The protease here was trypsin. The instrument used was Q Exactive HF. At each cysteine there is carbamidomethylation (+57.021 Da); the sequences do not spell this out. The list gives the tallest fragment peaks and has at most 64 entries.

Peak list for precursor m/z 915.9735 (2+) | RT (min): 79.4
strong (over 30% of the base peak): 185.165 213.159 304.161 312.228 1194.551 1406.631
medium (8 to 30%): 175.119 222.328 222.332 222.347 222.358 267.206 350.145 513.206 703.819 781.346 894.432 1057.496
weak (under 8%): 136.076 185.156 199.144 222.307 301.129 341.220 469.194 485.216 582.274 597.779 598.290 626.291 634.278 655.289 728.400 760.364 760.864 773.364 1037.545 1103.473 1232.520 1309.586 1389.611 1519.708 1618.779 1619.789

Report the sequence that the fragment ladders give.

The precursor at m/z 915.9735 with charge 2+ has a neutral mass of 1829.932 Da.

y series from the C-terminal end, starting value H2O + H+ (19.018):
y1 175.119: +156.101 = R
y2 304.161: +129.042 = E
y 634.278: +330.117 = a gap that this step does not resolve
y 781.346: +147.068 = F
y 894.432: +113.086 = L/I
y 1057.496: +163.064 = Y
y 1194.551: +137.055 = H
y 1309.586: +115.035 = D
y 1406.631: +97.045 = P
y 1519.708: +113.077 = L/I
y 1618.779: +99.071 = V
MH+ exceeds the last y ion by 212.16, corresponding to tentatively L/I + V, order unknown

b series read N-terminus first; origin at a proton (1.007):
b2 213.159: +212.152 = tentatively L/I + V, order unknown
b3 312.228: +99.069 = V

These steps get as far as <212.152>VLPDHYLF<330.117>ER, leaving the gaps open. L = Leu or Ile.

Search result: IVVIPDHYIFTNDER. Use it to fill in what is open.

Gap 212.152 -> IV (212.152)
Gap 330.117 -> TND (330.118)
Calculated mass 1829.931 Da; observed 1829.932 Da.

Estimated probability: 99%
What each peak is:
Y immonium	136.076
y1	175.119
a2	185.165
internal-VV	199.144
b2	213.159
internal-HY	301.129
y2	304.161
b3	312.228
internal-PDH	350.145
internal-PDHY	513.206
y9^2	597.779
internal-PDHYI	626.291
y5	634.278
y10^2	655.289
y11^2	703.819
y12^2	760.364
y12^2+i	760.864
internal-PDHYIF	773.364
y6	781.346
y7	894.432
y8	1057.496
y9	1194.551
y10	1309.586
y11-NH3	1389.611
y11	1406.631
y12	1519.708
y13	1618.779
y13+i	1619.789